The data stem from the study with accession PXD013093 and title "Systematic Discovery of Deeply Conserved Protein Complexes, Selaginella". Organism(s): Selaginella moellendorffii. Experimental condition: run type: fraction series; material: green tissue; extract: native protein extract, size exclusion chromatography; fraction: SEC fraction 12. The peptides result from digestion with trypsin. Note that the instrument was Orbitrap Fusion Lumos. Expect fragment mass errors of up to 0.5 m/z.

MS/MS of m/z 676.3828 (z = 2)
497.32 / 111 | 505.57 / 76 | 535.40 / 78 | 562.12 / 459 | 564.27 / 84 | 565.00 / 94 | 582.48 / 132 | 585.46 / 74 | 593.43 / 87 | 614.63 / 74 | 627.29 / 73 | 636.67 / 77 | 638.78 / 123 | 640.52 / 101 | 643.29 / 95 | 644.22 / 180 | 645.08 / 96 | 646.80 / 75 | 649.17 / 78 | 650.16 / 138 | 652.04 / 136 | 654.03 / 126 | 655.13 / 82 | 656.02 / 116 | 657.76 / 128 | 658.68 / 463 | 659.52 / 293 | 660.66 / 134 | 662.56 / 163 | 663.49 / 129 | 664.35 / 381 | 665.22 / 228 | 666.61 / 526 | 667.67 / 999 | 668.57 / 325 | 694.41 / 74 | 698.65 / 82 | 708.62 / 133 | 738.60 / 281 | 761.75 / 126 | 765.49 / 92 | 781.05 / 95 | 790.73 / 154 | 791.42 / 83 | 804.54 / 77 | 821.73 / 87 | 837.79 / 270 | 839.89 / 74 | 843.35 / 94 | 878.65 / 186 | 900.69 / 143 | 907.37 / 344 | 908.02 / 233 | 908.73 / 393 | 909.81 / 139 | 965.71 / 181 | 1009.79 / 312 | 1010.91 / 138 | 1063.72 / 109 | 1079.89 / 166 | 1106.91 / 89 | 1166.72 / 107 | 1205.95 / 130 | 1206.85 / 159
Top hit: NDLTAVHEILVK (99%)
Chemical formula: C60H102N16O19; Theoretical neutral mass: 1350.7507 Da; Matched intensity: 31%; Cleavages seen: 7 of 11; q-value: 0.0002; Taxon: Selaginella moellendorffii; Stretches of unproven order: N1-D2, H7-L10
Annotation: 667.67 precursor-H2O²⁺; 562.12 y10²⁺; 908.73 y8; 1009.79 y9; 738.60 y6; 837.79 y7; 909.81 y8 M+1; 1010.91 y9 M+1; 1205.95 b11; 497.32 b5-H2O; 1106.91 b10; 505.57 y9²⁺; 614.63 b6